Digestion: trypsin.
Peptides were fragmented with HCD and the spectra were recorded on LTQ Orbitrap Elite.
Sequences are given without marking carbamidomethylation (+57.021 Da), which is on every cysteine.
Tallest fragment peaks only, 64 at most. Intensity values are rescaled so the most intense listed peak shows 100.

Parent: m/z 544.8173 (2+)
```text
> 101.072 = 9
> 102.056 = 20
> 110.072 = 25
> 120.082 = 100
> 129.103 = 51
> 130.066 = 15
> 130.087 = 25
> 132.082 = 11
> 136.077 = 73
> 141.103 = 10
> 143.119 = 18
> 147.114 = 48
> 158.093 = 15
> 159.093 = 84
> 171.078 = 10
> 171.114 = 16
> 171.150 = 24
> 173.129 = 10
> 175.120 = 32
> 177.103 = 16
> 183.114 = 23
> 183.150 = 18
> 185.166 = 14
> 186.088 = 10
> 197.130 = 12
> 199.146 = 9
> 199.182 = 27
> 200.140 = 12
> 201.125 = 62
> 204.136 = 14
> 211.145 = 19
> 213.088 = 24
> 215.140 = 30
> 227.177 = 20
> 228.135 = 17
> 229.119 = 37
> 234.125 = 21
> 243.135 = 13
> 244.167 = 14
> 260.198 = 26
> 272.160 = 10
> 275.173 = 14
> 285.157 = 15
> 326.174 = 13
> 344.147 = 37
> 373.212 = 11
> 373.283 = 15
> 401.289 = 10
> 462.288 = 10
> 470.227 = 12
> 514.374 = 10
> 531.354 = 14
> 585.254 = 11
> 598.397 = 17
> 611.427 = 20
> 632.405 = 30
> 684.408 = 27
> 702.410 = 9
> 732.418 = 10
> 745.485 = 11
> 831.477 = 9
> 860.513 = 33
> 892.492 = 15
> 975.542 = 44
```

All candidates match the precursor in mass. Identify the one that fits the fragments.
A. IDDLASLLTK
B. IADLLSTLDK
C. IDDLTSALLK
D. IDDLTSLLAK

C
Matched b and y ions: 7 for A, 2 for B, 10 for C and 8 for D.

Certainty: 99%
Fragment assignments: 129.10 y1-H2O, 130.09 y1-NH3, 147.11 y1, 201.13 a2, 229.12 b2, 260.20 y2, 272.16 internal-SAL, 344.15 b3, 373.21 internal-LTSA, 373.28 y3, 531.35 y5, 632.41 y6, 745.49 y7, 860.51 y8, 975.54 y9